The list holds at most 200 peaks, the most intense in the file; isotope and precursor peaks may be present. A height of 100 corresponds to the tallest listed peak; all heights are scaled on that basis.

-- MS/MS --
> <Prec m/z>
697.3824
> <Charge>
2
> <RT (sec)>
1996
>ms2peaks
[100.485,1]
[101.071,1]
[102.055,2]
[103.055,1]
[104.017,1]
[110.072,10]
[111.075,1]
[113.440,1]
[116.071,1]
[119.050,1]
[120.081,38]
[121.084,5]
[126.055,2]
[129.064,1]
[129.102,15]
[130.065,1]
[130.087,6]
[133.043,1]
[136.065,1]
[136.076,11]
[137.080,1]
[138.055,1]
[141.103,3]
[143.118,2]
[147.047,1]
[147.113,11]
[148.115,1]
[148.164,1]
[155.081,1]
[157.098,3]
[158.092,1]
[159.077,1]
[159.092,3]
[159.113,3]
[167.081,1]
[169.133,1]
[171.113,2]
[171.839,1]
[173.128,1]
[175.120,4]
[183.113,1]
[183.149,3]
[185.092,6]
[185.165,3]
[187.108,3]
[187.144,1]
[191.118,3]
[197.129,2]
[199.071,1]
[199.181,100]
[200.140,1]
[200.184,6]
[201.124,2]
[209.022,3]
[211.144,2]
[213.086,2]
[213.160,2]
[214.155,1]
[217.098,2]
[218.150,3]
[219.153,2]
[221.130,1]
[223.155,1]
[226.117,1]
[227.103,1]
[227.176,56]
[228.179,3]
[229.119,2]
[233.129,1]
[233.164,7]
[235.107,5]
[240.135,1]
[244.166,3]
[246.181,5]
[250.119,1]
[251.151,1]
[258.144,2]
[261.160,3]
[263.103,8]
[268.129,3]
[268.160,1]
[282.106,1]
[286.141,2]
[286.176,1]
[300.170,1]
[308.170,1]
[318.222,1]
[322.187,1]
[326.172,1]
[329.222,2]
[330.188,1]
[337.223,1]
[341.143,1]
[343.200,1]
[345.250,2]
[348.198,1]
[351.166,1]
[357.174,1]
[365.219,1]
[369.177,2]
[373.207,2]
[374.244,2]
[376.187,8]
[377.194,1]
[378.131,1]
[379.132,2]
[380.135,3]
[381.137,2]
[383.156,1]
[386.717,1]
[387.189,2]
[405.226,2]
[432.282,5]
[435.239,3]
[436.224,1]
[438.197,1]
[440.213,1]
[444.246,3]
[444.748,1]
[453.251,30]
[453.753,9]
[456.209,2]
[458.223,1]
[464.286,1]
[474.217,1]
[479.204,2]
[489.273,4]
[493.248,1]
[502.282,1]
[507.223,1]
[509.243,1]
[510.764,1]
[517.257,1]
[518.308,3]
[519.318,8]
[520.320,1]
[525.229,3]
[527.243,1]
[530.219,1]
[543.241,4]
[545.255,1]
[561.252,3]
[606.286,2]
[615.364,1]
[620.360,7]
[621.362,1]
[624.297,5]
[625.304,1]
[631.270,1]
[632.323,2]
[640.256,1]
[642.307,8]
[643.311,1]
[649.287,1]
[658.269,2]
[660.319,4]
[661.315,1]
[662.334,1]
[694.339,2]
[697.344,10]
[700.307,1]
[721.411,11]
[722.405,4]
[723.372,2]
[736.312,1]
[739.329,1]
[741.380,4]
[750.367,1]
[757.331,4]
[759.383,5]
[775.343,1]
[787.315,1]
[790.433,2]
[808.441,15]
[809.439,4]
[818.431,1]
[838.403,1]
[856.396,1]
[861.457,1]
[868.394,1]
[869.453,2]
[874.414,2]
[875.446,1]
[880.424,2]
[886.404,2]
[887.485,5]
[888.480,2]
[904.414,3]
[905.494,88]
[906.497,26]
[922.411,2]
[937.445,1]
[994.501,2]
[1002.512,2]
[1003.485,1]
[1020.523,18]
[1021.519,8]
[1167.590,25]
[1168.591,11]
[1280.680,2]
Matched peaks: 147.113: y1 | 246.181: y2 | 345.250: y3 | 432.282: y4 | 519.318: y5 | 620.360: y6 | 721.411: y7 | 808.441: y8 | 905.494: y9 | 453.251: y9 2+ | 1020.523: y10 | 510.764: y10 2+ | 1167.590: y11 | 1280.680: y12 | 227.176: b2 | 374.244: b3 | 489.273: b4 | 875.446: b8 | 129.102: y1-H2O | 130.087: y1-NH3 | 502.282: y5-NH3 | 790.433: y8-H2O | 887.485: y9-H2O | 444.246: y9-H2O 2+ | 1002.512: y10-H2O | 632.323: y12-NH3 2+ | 199.181: a2 | 157.098: PS-CO internal | 159.113: SV-CO internal | 167.081: PS-H2O internal | 185.092: PS internal | 187.108: SV internal | 213.086: DP internal | 233.164: LF-CO internal | 235.107: FD-CO internal | 261.160: LF internal | 263.103: FD internal | 268.129: PST-H2O internal | 286.141: PST internal | 286.176: SVV internal | 373.207: SSVV internal | 376.187: LFD internal | 387.189: PSTT internal | 474.217: PSTTS internal | 561.252: PSTTSS internal | 120.081: Imm-F | 121.084: Imm-F M+1 | 148.115: y1 M+1 | 200.184: a2 M+1 | 228.179: b2 M+1 | 377.194: LFD internal M+1 | 444.748: y9-H2O 2+ M+1 | 453.753: y9 2+ M+1 | 520.320: y5 M+1 | 621.362: y6 M+1 | 809.439: y8 M+1 | 906.497: y9 M+1 | 1021.519: y10 M+1 | 1168.591: y11 M+1
Call: LLFDPSTTSSVVK [99%]
Modifications: none
Precursor mass error: +0.1 ppm
Backbone bonds with an ion: 12 of 12
Measured neutral mass: 1392.750 Da

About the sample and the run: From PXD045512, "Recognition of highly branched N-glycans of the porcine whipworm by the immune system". The analysed material came from Trichuris suis. Digestion was done with trypsin. The peptides were measured on Q Exactive.